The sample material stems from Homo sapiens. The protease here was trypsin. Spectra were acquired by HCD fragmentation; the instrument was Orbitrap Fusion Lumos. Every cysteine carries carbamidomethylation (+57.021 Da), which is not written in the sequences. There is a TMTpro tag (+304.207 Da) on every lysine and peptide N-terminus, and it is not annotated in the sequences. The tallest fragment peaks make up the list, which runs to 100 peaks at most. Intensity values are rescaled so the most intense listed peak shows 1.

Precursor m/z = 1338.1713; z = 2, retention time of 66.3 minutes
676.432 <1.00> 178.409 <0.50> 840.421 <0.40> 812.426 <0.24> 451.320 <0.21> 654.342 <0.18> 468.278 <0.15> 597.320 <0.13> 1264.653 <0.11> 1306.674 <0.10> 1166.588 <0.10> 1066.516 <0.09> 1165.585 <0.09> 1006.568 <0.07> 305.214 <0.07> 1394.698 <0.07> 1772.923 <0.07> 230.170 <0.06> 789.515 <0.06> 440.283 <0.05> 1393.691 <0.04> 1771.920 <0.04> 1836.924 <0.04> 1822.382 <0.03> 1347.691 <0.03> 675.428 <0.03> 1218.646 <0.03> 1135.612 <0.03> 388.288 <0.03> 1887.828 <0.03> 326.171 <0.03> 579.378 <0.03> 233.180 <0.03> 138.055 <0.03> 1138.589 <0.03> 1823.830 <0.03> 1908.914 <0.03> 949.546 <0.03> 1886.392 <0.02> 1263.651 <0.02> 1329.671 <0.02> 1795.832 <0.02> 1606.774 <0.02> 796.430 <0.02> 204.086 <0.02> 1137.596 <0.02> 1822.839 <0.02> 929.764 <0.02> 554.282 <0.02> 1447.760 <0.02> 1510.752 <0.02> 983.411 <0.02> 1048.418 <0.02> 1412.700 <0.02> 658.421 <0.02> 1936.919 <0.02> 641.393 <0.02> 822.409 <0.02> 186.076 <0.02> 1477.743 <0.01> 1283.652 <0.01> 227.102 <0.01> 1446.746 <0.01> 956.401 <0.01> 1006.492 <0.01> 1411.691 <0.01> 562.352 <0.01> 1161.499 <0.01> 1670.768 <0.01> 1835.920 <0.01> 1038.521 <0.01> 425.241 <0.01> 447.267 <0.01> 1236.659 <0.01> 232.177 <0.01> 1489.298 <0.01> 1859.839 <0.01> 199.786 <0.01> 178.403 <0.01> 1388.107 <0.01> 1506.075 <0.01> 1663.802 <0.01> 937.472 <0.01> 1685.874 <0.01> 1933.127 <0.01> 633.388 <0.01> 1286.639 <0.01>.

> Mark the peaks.
m/z 227.102: internal PE
m/z 305.214: tag ion
m/z 326.171: internal PEV
m/z 425.241: internal PEVV
m/z 440.283: a1
m/z 451.320: y1
m/z 468.278: b1
m/z 554.282: internal PEVVE
m/z 562.352: y2-NH3
m/z 579.378: y2
m/z 597.320: b2
m/z 654.342: b3
m/z 658.421: y3-H2O
m/z 676.432: y3
m/z 789.515: y4
m/z 812.426: a4
m/z 822.409: b4-H2O
m/z 840.421: b4
m/z 937.472: b5
m/z 949.546: y5
m/z 1006.568: y6
m/z 1038.521: a6
m/z 1066.516: b6
m/z 1135.612: y7
m/z 1137.596: a7
m/z 1138.589: a7 iso1
m/z 1165.585: b7
m/z 1166.588: b7 iso1
m/z 1218.646: y8-CH4SO
m/z 1236.659: a8
m/z 1264.653: b8
m/z 1347.691: y9-CH4SO
m/z 1393.691: b9
m/z 1394.698: b9 iso1
m/z 1411.691: y9
m/z 1412.700: y9 iso1
m/z 1510.752: y10
m/z 1771.920: y13-CH4SO
m/z 1772.923: y13-CH4SO iso1
m/z 1822.839: b13-CH4SO
m/z 1823.830: b13-CH4SO iso1
m/z 1835.920: y13

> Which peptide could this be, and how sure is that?
* YEGWPEVVEM[Oxidation]EGCIPQK, 0.99